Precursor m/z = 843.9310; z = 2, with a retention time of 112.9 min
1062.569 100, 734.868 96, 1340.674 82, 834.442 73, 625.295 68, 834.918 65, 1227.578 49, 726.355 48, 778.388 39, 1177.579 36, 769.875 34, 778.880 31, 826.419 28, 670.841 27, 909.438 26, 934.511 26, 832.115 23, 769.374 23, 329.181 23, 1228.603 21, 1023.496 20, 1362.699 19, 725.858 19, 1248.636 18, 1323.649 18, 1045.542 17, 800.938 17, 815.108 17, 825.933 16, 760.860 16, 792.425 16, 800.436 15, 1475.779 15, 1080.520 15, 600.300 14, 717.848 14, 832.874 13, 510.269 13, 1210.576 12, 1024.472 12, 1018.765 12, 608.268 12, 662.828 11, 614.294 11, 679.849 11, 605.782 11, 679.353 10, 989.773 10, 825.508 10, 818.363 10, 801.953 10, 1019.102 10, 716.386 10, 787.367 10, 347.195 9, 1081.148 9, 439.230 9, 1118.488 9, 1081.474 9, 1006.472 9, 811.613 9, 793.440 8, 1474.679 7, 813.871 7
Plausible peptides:
* PNLNADQRNGFIQSL (secure, 99%)
Modified residues: none; Monoisotopic mass: 1685.8485 Da; Precursor error: -0.6 ppm; Protein's organism: Staphylococcus aureus; Residues whose order the peaks leave open: P1-N2, L3-N4, R8-N9
Matched peaks: 1062.569 is y9, 734.868 is b13++, 1340.674 is b12, 625.295 is b6, 834.918 is prec-H2O++, 1227.578 is b11, 726.355 is b13-NH3++, 778.388 is b14++, 769.875 is b14-NH3++, 670.841 is b12++, 934.511 is y8, 769.374 is b14-H2O++, 329.181 is y3-H2O, 1023.496 is b9, 725.858 is b13-H2O++, 1248.636 is y11, 1323.649 is b12-NH3, 1045.542 is y9-NH3, 1475.779 is y13, 1080.520 is b10, 510.269 is b5, 1210.576 is b11-NH3, 608.268 is b6-NH3, 614.294 is b11++, 605.782 is b11-NH3++, 347.195 is y3, 439.230 is b4, 1006.472 is b9-NH3

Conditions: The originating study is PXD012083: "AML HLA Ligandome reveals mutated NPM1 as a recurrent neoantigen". The material is from Homo sapiens. Sample details: material: peripheral blood mononuclear cells; clinical group: acute myeloid leukemia; extract: HLA-bound peptides (immunoprecipitation). The workflow contained no protease digestion step. Fragmentation technique: CID.